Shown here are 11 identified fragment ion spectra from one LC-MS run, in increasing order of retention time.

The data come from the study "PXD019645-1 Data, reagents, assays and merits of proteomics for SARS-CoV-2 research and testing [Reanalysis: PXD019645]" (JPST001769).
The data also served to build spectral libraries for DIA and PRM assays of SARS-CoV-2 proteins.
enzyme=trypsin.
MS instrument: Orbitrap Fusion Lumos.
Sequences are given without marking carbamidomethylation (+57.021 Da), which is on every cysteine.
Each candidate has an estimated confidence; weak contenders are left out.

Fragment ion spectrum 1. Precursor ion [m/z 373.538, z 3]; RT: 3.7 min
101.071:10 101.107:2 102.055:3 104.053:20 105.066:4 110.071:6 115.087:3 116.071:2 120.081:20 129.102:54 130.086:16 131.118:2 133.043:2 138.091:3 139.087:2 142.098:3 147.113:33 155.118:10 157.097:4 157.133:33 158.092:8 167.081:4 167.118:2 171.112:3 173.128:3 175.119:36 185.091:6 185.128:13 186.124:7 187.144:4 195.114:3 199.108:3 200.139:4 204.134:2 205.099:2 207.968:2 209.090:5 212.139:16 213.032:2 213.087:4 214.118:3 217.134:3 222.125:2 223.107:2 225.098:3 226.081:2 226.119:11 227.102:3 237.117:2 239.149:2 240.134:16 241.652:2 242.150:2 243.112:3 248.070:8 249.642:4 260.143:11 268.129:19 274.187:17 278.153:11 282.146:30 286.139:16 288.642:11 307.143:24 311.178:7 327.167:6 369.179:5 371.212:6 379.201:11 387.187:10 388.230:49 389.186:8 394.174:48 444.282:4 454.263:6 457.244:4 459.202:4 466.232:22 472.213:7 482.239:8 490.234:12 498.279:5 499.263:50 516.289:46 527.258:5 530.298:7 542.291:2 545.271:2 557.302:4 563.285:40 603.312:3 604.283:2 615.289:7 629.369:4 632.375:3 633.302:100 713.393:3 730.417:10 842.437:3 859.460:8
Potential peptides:
1) MKETLQNVR (prob. 0.99)
Bond coverage: 7 of 8
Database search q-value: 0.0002
Labelled peaks:
101.071 Imm-Q
101.107 Imm-K
102.055 Imm-E
104.053 Imm-M
158.092 y1-NH3
175.119 y1
243.112 b2-NH3
260.143 b2
274.187 y2
388.230 y3
389.186 b3
490.234 b4
498.279 y4-H2O
499.263 y4-NH3
516.289 y4
603.312 b5
629.369 y5
713.393 y6-NH3
730.417 y6
842.437 y7-NH3
859.460 y7

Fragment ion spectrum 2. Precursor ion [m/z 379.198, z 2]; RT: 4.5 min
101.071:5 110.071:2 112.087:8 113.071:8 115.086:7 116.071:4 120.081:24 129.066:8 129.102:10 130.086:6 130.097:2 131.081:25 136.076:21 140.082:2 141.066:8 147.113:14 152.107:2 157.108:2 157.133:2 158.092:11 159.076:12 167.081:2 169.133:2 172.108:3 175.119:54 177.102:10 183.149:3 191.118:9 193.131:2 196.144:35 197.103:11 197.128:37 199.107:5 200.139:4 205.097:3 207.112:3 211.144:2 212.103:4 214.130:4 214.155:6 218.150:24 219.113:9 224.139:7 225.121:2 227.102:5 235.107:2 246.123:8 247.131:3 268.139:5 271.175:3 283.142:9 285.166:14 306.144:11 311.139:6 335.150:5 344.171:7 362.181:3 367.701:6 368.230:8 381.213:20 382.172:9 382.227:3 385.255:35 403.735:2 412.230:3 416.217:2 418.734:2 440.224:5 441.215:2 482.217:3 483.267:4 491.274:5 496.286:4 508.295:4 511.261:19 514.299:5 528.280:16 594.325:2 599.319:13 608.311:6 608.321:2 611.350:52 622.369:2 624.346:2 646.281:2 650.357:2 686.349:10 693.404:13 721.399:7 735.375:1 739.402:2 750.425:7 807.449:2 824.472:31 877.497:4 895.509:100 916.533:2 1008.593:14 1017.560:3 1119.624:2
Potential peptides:
1) ASAFYAK (prob. 0.99)
Bond coverage: 6 of 6
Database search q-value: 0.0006
Labelled peaks:
120.081 Imm-F
129.102 y1-H2O
130.086 y1-NH3
131.081 a2
136.076 Imm-Y
141.066 b2-H2O
147.113 y1
159.076 b2
200.139 y2-H2O
212.103 b3-H2O
218.150 y2
306.144 int(SAF)
381.213 y3
528.280 y4
599.319 y5
686.349 y6
Apparently also in the isolation window: QLAGRPEPLR (3+, m/z 379.56): y1 175.119, y3 385.255, y4 514.299, y5 611.350, y7 824.472, y8 895.509, y9 1008.593

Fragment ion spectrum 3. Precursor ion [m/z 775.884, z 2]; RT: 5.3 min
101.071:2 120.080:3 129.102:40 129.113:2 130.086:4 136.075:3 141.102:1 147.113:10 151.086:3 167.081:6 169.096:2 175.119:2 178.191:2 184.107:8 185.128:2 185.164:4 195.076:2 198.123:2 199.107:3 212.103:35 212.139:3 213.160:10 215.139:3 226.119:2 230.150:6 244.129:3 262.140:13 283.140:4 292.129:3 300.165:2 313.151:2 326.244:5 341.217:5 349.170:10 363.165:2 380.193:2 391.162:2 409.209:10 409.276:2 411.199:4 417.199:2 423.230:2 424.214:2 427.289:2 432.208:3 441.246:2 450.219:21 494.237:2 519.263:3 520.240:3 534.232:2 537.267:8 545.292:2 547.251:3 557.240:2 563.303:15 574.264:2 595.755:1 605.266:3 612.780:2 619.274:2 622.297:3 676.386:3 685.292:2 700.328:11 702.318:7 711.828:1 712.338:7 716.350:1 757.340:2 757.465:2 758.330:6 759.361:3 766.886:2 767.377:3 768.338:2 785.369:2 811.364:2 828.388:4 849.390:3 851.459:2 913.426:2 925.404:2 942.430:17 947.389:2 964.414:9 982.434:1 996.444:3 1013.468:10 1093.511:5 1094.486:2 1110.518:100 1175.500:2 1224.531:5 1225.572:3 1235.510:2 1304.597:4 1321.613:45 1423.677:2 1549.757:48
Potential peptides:
1) KTPNPANQYQFDK (prob. 0.99)
Bond coverage: 12 of 12
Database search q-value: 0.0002
Labelled peaks:
101.071 Imm-Q
120.080 Imm-F
129.102 y1-H2O
130.086 y1-NH3
136.075 Imm-Y
141.102 int(PA-CO)
147.113 y1
169.096 int(PA)
184.107 int(PN-CO)
199.107 int(TP)
212.103 int(PN)
212.139 b2-H2O
230.150 b2
244.129 y2-H2O
262.140 y2
283.140 int(NPA)
292.129 int(QY)
313.151 int(TPN)
380.193 int(PNPA)
391.162 int(QFD)
409.209 y3
411.199 int(PANQ)
423.230 b4-H2O
424.214 b4-NH3
441.246 b4
494.237 int(PNPAN)
520.240 y4-NH3
534.232 int(NQYQ)
537.267 y4
547.251 y9-NH3^2
574.264 int(PANQY)
612.780 y10^2
622.297 int(PNPANQ)
700.328 y5
702.318 int(PANQYQ)
711.828 y12^2
766.886 p-H2O^2
767.377 p-NH3^2
811.364 y6-NH3
828.388 y6
925.404 y7-NH3
942.430 y7
996.444 y8-NH3
1013.468 y8
1110.518 y9
1304.597 y11-NH3
1321.613 y11

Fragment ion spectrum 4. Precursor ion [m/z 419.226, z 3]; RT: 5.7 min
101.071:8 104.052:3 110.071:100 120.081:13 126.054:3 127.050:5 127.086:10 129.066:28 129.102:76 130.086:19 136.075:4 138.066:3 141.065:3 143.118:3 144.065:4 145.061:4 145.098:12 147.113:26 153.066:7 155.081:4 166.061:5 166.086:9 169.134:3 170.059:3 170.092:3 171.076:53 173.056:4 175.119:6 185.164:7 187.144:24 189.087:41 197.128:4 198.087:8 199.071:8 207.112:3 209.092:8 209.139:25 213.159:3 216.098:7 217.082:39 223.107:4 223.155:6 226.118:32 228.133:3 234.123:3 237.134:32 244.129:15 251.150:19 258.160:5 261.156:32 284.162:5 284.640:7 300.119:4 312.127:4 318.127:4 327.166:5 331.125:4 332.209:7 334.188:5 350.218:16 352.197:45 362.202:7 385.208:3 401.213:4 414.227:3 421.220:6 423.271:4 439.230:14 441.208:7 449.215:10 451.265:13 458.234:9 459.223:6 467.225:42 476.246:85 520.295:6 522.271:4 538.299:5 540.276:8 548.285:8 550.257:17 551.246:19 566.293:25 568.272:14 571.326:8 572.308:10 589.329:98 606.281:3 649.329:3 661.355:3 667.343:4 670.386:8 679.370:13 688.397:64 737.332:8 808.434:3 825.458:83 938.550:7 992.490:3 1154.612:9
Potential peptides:
1) TDTLHVIGGTNK (prob. 0.99)
Bond coverage: 10 of 11
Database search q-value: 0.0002
Labelled peaks:
110.071 Imm-H
129.102 y1-H2O
130.086 y1-NH3
147.113 y1
185.164 int(VI-CO)
189.087 a2
198.087 int(TN-H2O)
199.071 b2-H2O
209.139 int(HV-CO)
213.159 int(VI)
216.098 int(TN)
217.082 b2
223.155 int(LH-CO)
228.133 int(IGG)
237.134 int(HV)
244.129 y2-NH3
251.150 int(LH)
261.156 y2
284.640 b5^2
300.119 b3-H2O
318.127 b3
334.188 int(TLH-H2O)
350.218 int(LHV)
352.197 int(TLH)
362.202 y3
401.213 y4-H2O
451.265 int(TLHV)
458.234 y5-H2O
459.223 y5-NH3
467.225 int(DTLH)
476.246 y5
520.295 y10^2
540.276 a5
550.257 b5-H2O
568.272 b5
571.326 y6-H2O
572.308 y6-NH3
589.329 y6
649.329 b6-H2O
667.343 b6
670.386 y7-H2O
688.397 y7
808.434 y8-NH3
825.458 y8
938.550 y9
1154.612 y11

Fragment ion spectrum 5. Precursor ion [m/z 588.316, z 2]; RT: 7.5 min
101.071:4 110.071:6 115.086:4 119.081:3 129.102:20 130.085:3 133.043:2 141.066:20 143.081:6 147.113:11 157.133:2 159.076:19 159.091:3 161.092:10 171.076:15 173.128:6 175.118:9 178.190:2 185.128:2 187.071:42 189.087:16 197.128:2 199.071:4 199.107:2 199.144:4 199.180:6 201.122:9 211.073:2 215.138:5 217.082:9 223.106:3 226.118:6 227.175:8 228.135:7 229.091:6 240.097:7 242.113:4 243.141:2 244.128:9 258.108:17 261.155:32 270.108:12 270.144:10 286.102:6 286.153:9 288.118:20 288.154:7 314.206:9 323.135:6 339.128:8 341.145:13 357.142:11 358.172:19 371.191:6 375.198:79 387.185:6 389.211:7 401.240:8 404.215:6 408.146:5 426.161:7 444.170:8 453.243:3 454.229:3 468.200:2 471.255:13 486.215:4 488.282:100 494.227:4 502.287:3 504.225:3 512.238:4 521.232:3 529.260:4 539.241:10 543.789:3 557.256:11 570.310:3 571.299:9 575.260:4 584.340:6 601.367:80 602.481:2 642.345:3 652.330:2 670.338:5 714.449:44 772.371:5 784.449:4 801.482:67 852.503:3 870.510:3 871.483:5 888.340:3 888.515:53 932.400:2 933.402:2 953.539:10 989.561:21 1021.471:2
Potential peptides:
1) ADTSSLIINNK (prob. 0.99)
Bond coverage: 9 of 10
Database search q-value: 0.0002
Labelled peaks:
129.102 y1-H2O
130.085 y1-NH3
147.113 y1
159.076 a2
161.092 int(TS-CO)
171.076 int(TS-H2O)
173.128 int(SL-CO)
187.071 b2
189.087 int(TS)
199.071 int(DT-H2O)
199.180 int(LI-CO)
201.122 int(SL)
217.082 int(DT)
227.175 int(LI)
228.135 int(IN)
229.091 int(NN)
244.128 y2-NH3
261.155 y2
270.108 b3-H2O
270.144 int(SSL-H2O)
288.118 b3
288.154 int(SSL)
314.206 int(SLI)
357.142 b4-H2O
358.172 y3-NH3
375.198 y3
401.240 y7^2
444.170 b5-H2O
471.255 y4-NH3
488.282 y4
543.789 y10-H2O^2
557.256 b6-H2O
584.340 y5-NH3
601.367 y5
670.338 b7-H2O
714.449 y6
784.449 y7-NH3
801.482 y7
870.510 y8-H2O
871.483 y8-NH3
888.515 y8
989.561 y9

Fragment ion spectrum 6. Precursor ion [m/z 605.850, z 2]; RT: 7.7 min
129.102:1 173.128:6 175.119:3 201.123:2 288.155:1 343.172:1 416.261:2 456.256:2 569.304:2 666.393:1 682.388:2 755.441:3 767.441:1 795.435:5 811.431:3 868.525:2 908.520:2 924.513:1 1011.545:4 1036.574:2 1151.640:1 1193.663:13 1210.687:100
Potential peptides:
1) RGEIPLELQR (prob. 0.90)
Bond coverage: 6 of 9
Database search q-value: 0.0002
Labelled peaks:
175.119 y1
343.172 b3
416.261 y3
456.256 b4
666.393 b6
755.441 y6
767.441 a7
795.435 b7
868.525 y7
908.520 b8
1036.574 b9
1210.687 p

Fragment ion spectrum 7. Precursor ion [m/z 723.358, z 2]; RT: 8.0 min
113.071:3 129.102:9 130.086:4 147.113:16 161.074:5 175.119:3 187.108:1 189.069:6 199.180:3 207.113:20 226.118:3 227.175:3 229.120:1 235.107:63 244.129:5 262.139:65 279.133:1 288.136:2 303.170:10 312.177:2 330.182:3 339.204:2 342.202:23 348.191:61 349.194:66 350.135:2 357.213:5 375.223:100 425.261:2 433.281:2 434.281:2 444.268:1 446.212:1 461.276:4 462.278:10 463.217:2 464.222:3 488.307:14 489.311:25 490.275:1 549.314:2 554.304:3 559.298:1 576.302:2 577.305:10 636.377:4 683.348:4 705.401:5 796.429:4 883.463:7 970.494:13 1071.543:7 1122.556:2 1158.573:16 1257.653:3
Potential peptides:
1) GMVSTSSLEELHR (prob. 0.90)
Bond coverage: 11 of 12
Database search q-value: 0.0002
Labelled peaks:
161.074 a2
175.119 y1
189.069 b2
288.136 b3
312.177 y2
425.261 y3
554.304 y4
683.348 y5
796.429 y6
883.463 y7
970.494 y8
1071.543 y9
1158.573 y10
1257.653 y11

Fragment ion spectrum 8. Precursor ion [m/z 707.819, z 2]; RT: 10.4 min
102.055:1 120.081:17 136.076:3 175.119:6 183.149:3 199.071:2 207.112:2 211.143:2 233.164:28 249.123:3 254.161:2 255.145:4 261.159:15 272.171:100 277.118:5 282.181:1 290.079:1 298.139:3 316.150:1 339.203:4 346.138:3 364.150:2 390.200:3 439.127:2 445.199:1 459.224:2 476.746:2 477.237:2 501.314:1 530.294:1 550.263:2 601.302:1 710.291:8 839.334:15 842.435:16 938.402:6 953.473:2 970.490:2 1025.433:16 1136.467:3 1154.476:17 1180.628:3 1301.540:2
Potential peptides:
1) LFESVECYDPR (prob. 0.99)
Bond coverage: 9 of 10
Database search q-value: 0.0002
Labelled peaks:
102.055 Imm-E
120.081 Imm-F
136.076 Imm-Y
175.119 y1
233.164 a2
249.123 int(FE-CO)
254.161 y2-H2O
255.145 y2-NH3
261.159 b2
272.171 y2
277.118 int(FE)
290.079 int(EC)
298.139 int(ESV-H2O)
316.150 int(ESV)
346.138 int(FES-H2O)
364.150 int(FES)
390.200 b3
439.127 int(CYD)
459.224 b4-H2O
477.237 b4
550.263 y4
710.291 y5
839.334 y6
938.402 y7
1025.433 y8
1136.467 y9-H2O
1154.476 y9
1301.540 y10

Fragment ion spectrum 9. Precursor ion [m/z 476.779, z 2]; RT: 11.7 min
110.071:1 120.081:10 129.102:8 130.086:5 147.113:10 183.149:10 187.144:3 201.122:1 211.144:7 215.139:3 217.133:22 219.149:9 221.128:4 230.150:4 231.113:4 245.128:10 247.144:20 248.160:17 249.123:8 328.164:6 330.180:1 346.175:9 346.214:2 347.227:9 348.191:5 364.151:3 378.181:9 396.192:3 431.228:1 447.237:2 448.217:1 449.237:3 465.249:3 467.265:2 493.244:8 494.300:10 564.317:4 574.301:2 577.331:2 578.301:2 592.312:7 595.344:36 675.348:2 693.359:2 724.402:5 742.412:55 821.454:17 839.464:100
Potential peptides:
1) LPFTFVTK (prob. 0.99)
Bond coverage: 7 of 7
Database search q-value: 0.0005
Labelled peaks:
120.081 Imm-F
129.102 y1-H2O
130.086 y1-NH3
147.113 y1
183.149 a2
201.122 int(VT)
211.144 b2
217.133 int(PF-CO)
219.149 int(FV-CO)
221.128 int(FT-CO)
230.150 y2-H2O
231.113 int(FT-H2O)
245.128 int(PF)
247.144 int(FV)
248.160 y2
249.123 int(FT)
328.164 int(PFT-H2O)
330.180 int(TFV-H2O)
346.175 int(PFT)
347.227 y3
348.191 int(TFV)
378.181 int(FTF-H2O)
396.192 int(FTF)
449.237 int(TFVT)
493.244 int(PFTF)
494.300 y4
577.331 y5-H2O
592.312 int(PFTFV)
595.344 y5
693.359 int(PFTFVT)
724.402 y6-H2O
742.412 y6
821.454 y7-H2O
839.464 y7

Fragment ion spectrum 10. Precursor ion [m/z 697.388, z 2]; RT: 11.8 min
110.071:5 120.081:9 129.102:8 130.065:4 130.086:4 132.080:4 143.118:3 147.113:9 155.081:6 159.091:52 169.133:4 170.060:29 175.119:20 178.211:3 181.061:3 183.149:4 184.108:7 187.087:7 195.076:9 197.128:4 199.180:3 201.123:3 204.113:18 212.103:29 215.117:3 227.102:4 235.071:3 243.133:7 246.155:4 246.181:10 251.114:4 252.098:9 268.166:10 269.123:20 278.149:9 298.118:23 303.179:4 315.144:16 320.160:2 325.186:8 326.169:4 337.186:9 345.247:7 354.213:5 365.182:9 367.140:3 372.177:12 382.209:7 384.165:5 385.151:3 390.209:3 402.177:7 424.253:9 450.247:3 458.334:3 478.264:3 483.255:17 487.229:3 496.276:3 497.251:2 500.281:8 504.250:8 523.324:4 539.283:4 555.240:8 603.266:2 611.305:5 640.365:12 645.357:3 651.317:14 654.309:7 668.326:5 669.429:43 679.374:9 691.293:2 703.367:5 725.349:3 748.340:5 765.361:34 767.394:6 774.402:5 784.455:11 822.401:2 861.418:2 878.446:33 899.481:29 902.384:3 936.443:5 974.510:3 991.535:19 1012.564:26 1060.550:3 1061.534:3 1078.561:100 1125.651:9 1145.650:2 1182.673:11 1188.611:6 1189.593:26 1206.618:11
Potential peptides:
1) NPGLLDDPNLVVK (prob. 0.99)
Bond coverage: 12 of 12
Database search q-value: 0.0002
Labelled peaks:
129.102 y1-H2O
130.086 y1-NH3
147.113 y1
184.108 a2
195.076 b2-NH3
212.103 b2
246.181 y2
251.114 b3-H2O
252.098 b3-NH3
268.166 int(PGL)
269.123 b3
325.186 int(PNL)
345.247 y3
354.213 a4
365.182 b4-NH3
382.209 b4
424.253 int(PNLV)
450.247 y8^2
458.334 y4
478.264 b5-NH3
496.276 int(PGLLD)
523.324 int(PNLVV)
611.305 int(PGLLDD)
640.365 y12^2
669.429 y6
725.349 b7
784.455 y7
822.401 b8
899.481 y8
936.443 b9
1012.564 y9
1125.651 y10
1182.673 y11

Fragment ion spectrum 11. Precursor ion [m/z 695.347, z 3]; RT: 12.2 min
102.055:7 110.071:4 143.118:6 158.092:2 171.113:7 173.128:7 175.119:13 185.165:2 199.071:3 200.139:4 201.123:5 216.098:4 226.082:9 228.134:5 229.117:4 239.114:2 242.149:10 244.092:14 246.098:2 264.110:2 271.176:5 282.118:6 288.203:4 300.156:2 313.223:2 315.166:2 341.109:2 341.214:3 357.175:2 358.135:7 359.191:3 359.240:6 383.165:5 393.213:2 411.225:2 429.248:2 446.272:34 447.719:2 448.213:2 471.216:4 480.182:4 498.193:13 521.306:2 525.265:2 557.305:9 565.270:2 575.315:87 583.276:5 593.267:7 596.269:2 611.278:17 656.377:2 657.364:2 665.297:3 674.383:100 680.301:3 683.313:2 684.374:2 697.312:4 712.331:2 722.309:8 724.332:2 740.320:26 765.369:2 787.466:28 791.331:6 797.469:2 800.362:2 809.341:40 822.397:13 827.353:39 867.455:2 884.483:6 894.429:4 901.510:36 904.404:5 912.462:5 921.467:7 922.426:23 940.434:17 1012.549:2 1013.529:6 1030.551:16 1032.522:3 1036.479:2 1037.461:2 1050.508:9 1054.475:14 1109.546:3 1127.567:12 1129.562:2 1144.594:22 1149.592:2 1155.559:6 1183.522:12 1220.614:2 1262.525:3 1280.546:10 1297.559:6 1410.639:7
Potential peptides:
1) GSHTDLESINENLVESALR (prob. 0.99)
Bond coverage: 16 of 18
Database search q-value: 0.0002
Labelled peaks:
102.055 Imm-E
110.071 Imm-H
158.092 y1-NH3
173.128 int(SI-CO)
175.119 y1
200.139 int(IN-CO)
201.123 int(SI)
216.098 int(NE-CO)
226.082 int(NE-H2O)
228.134 int(IN)
229.117 int(DL)
239.114 int(HT)
244.092 int(NE)
264.110 b3-H2O
271.176 y2-NH3
282.118 b3
288.203 y2
315.166 int(SIN)
357.175 int(INE)
358.135 int(NEN)
359.240 y3
383.165 b4
429.248 y4-NH3
446.272 y4
471.216 int(INEN)
480.182 b5-H2O
498.193 b5
557.305 y5-H2O
575.315 y5
593.267 b6-H2O
611.278 b6
656.377 y6-H2O
674.383 y6
697.312 b13-NH3^2
722.309 b7-H2O
740.320 b7
787.466 y7
809.341 b8-H2O
827.353 b8
884.483 y8-NH3
901.510 y8
922.426 b9-H2O
940.434 b9
1012.549 y9-H2O
1013.529 y9-NH3
1030.551 y9
1037.461 b10-NH3
1054.475 b10
1127.567 y10-NH3
1144.594 y10
1183.522 b11
1280.546 b12-NH3
1297.559 b12
1410.639 b13